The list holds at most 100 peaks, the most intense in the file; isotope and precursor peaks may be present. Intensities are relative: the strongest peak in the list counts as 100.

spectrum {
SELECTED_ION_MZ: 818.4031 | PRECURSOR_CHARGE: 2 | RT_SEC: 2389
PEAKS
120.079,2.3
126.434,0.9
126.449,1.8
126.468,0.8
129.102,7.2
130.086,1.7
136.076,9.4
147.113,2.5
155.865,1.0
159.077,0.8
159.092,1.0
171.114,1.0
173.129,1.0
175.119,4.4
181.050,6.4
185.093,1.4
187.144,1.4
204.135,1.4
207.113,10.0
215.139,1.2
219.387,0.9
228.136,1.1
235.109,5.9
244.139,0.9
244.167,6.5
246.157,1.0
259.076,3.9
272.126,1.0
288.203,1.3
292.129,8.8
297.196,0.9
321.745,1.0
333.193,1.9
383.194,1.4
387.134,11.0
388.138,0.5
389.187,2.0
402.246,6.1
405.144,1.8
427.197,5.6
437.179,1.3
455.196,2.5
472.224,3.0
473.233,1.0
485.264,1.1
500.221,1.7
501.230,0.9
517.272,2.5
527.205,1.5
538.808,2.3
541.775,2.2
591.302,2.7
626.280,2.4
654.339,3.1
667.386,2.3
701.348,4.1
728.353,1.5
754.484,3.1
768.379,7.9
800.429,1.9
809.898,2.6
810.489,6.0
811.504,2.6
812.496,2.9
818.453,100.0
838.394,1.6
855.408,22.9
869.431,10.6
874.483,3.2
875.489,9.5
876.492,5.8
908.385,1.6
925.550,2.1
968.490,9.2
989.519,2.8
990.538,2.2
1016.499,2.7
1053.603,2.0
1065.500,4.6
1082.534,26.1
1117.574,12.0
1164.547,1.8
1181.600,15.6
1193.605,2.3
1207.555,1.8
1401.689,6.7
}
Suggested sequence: SFGYVNLSNHDNLR
Estimated confidence: very likely, 90%
Mods: none
Share of listed intensity explained: 39%
Bonds covered: 12 of 13
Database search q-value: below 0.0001
Source protein: Probable 26S proteasome regulatory subunit p27 (SMACR_04845, A0A8S8ZVB1)
Residues: 163-176
Protein's organism: Sordaria macrospora
Measured neutral mass: 1634.792 Da
Marked peaks: 120.08 = imm(F); 136.08 = imm(Y); 175.12 = y1; 207.11 = a2; 228.14 = NL internal; 235.11 = b2; 288.20 = y2; 292.13 = b3; 402.25 = y3; 427.20 = a4; 437.18 = b4-H2O; 455.20 = b4; 517.27 = y4; 541.78 = y9 2+; 591.30 = y10 2+; 654.34 = y5; 701.35 = y12 2+; 768.38 = y6; 855.41 = y7; 968.49 = y8; 1065.50 = y9-NH3; 1082.53 = y9; 1181.60 = y10; 1401.69 = y12

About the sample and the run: The analysed material came from Sordaria macrospora. Sample details: strain: R19027 (wild type); genotype: wild type; genome: PRJNA391581; material: mycelium; time: 7 days; medium: BMM liquid medium; method: trypsin digestion, pH 8. Protease for the digest: trypsin.